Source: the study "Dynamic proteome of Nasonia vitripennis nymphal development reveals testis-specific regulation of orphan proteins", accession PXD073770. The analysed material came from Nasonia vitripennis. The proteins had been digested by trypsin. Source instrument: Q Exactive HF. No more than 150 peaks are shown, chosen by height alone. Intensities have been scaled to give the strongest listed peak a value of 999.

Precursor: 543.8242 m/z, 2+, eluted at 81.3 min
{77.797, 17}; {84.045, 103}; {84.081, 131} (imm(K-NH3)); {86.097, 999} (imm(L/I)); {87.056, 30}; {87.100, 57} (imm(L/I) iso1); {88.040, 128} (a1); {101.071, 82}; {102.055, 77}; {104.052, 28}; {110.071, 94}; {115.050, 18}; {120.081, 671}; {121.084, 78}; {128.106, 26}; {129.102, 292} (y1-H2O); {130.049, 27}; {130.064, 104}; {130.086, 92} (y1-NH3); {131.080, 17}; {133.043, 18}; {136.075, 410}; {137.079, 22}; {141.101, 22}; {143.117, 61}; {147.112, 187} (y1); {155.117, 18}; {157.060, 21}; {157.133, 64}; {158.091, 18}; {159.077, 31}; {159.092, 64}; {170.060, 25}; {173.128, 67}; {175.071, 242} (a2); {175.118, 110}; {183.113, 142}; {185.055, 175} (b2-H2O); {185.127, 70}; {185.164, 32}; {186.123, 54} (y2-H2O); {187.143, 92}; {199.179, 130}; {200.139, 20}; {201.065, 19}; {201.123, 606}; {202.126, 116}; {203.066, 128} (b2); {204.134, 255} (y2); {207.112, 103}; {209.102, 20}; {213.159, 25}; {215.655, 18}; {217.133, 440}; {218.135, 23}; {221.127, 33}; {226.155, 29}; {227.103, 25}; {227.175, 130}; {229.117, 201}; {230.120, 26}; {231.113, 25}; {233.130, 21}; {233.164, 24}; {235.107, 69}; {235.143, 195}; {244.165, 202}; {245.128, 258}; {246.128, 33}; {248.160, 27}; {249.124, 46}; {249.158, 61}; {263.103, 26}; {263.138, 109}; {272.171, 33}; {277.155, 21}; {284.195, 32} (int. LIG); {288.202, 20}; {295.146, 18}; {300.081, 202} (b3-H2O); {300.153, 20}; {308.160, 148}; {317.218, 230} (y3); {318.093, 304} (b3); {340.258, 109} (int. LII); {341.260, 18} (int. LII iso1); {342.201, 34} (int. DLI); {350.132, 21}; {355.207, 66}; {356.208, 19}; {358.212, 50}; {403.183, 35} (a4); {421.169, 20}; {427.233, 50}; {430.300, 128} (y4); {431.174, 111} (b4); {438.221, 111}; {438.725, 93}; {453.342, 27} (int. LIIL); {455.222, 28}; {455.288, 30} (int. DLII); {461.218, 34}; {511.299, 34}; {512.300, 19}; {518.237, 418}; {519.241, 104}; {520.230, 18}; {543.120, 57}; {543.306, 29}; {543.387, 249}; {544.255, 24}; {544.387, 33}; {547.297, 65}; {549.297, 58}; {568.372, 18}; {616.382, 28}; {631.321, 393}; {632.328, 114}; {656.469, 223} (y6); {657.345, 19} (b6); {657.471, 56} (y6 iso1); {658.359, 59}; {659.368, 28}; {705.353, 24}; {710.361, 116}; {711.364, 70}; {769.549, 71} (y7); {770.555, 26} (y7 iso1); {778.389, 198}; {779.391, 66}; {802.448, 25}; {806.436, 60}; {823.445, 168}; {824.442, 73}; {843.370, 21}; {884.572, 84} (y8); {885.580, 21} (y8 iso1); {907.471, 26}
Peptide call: DSDLIILIGK (0.99)
Theoretical neutral mass: 1085.6332 Da
Mass error: +0.6 ppm
Matched intensity: 33%
Bonds covered: 7 of 9
Species: Nasonia vitripennis
Neutral mass: 1085.634 Da